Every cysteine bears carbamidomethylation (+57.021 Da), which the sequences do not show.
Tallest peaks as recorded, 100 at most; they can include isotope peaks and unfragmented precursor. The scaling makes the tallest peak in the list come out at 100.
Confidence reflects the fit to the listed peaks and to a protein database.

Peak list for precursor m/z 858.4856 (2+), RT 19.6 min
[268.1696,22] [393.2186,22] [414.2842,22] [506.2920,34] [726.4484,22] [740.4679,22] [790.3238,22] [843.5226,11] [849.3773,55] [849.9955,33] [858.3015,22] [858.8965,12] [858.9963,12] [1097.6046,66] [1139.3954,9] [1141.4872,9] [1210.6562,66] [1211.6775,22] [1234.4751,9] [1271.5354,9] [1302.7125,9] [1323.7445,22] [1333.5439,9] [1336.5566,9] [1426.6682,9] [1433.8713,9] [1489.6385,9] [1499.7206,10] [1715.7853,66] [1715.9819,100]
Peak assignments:
740.4679  y7
1097.6046  y10
1210.6562  y11
1323.7445  y12
726.4484  y13++
393.2186  b3
506.2920  b4
1302.7125  b11
1433.8713  y13-H2O
1715.9819  precursor
Rank 1: TYKIINENVINPVAK (very likely)
Modified residues: none | Calculated monoisotopic mass: 1714.9618 Da | Intensity explained: 49% | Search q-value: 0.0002

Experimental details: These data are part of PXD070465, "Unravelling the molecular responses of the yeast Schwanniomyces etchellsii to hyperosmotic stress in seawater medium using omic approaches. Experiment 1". Schwanniomyces etchellsii was grown in freshwater-based (YPD) or seawater-based (SW-YPD) medium and sampled at different growth stages. Proteomes were compared to find molecular features behind its halotolerance. Experimental condition: organism: Schwanniomyces etchellsii; strain: CECT 11406; material: yeast cells. Enzyme used for proteolysis: trypsin. Spectra from TripleTOF 6600+.